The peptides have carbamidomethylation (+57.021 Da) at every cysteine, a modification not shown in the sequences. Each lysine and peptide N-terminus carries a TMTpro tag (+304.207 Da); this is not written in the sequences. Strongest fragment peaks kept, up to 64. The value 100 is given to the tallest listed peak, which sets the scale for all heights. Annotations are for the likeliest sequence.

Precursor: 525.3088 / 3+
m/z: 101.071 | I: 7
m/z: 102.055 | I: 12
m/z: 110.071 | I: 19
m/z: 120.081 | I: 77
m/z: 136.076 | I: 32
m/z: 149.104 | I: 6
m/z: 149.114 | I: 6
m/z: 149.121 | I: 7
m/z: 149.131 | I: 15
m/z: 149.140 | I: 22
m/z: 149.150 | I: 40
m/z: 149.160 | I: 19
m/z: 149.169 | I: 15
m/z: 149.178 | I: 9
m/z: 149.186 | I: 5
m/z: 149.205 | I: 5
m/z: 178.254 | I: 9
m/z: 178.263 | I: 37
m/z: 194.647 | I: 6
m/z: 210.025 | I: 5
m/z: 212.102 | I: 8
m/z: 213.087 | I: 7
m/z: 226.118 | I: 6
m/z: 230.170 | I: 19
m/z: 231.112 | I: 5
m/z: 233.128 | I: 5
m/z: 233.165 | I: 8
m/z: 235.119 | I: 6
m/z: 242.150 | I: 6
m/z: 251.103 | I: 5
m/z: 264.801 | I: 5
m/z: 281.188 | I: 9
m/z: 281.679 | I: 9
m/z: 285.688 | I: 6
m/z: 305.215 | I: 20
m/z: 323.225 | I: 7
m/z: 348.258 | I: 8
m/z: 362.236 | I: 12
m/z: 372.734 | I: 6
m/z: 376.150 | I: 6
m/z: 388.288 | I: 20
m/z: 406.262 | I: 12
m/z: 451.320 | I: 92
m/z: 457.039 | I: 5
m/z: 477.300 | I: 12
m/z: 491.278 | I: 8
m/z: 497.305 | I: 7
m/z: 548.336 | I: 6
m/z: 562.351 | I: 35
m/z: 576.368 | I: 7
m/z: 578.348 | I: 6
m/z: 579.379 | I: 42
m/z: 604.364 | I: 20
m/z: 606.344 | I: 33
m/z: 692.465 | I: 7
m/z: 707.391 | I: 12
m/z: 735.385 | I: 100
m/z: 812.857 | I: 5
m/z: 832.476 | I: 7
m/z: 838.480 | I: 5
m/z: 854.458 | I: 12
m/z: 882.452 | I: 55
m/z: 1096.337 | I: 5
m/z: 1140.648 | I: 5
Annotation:
451.320,y1
579.379,y2
692.465,y3
406.262,b1
477.300,b2
606.344,b3
735.385,b4
882.452,b5
562.351,y2-NH3
281.679,y2-NH3^2
578.348,a3
707.391,a4
854.458,a5
242.150,int. LQ
101.071,Imm-Q
102.055,Imm-E
120.081,Imm-F
305.215,whole tag
Rank 1: TAEEFLQK [0.99]
Mods: only the fixed ones; Calculated monoisotopic mass: 1572.9009 Da; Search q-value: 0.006; Protein's organism: Mus musculus; Neutral mass: 1572.905 Da

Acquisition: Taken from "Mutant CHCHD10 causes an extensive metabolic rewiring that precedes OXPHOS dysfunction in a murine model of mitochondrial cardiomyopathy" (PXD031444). Sample: Mus musculus. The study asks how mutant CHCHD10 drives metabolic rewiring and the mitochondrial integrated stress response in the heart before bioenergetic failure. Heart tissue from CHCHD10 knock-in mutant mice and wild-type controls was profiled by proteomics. Conditions of this sample: material: heart. The proteins had been digested by trypsin. Mass spectrometer: Orbitrap Fusion Lumos. Fragmentation method: HCD.